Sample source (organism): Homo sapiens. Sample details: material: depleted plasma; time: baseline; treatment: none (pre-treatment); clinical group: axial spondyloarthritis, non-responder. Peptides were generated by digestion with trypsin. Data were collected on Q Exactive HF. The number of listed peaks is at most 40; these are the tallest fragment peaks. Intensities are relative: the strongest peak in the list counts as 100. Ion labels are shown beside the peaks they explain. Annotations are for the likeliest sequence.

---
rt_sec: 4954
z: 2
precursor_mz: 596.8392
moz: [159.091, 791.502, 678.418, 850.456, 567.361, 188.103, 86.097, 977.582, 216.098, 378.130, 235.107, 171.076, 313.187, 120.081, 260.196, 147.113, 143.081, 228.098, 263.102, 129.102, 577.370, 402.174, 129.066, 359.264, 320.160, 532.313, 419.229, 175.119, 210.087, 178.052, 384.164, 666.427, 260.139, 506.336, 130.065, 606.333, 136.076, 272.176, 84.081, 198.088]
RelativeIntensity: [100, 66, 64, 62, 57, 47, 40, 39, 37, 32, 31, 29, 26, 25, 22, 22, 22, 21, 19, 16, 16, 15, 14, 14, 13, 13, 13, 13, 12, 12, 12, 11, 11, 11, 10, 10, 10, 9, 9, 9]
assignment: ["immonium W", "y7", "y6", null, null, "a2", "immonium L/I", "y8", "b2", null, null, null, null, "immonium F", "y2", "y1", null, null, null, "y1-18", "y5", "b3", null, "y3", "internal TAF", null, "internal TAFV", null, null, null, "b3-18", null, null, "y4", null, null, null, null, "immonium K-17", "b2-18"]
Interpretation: NTWLTAFVLK, high
Modifications: none
Molecular formula: C58H89N13O14
Precursor mass error: -1.1 ppm
Matched intensity: 58%
Neutral mass: 1191.664 Da